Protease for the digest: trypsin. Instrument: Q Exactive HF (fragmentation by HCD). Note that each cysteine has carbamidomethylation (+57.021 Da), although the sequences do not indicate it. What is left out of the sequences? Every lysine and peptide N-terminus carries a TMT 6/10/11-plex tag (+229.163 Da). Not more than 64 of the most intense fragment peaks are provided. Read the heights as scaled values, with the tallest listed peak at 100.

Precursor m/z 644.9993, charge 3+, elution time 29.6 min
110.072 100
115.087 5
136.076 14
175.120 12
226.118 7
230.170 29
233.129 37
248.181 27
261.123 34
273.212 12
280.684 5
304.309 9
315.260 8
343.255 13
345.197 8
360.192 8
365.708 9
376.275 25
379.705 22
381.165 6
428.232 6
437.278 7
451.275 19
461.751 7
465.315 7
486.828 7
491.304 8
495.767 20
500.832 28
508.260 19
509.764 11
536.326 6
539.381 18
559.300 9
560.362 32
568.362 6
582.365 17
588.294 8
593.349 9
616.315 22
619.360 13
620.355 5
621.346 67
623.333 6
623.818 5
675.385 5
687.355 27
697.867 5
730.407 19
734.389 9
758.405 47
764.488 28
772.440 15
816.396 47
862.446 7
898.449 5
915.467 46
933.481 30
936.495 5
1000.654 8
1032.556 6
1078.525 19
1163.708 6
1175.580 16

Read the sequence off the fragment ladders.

Precursor at m/z 644.9993 and 3+, hence neutral mass 1931.976 Da.

Beginning at water plus a proton (19.018), read the y ions from the C-terminus:
y1 175.120: +156.102 = R
y 559.300: +384.180 = a gap (residues unknown)
y 616.315: +57.015 = G
y 687.355: +71.040 = A
y 816.396: +129.041 = E
y 915.467: +99.071 = V
y 1078.525: +163.058 = Y
y 1175.580: +97.055 = P
From the last y ion to the whole peptide (MH+): 757.40 = a gap (residues unknown)

The b ions, taken from the N-terminus, build up from a proton (1.007):
b1 345.197: +344.190 = D with the terminal +229.16
b2 508.260: +163.063 = Y
b3 621.346: +113.086 = L/I
b4 758.405: +137.059 = H

These steps get as far as DYLHPYVEAG{384.180}R, leaving the gaps open. Leu and Ile weigh the same, so both are written L.

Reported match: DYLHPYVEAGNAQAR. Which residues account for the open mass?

384.180: NAQA, 384.176 by calculation
The peptide's calculated mass is 1931.969 Da.

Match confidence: high
Assignments: 110.072 imm H; 136.076 imm Y; 175.120 y1; 230.170 tag ion; 233.129 internal PY-CO; 261.123 internal PY; 345.197 b1; 360.192 internal PYV; 379.705 b4++; 428.232 b5++; 508.260 b2; 509.764 b6++; 559.300 y5; 588.294 y11++; 593.349 a3; 616.315 y6; 621.346 b3; 623.818 b8++; 687.355 y7; 730.407 a4; 758.405 b4; 816.396 y8; 898.449 y9-NH3; 915.467 y9; 1078.525 y10; 1175.580 y11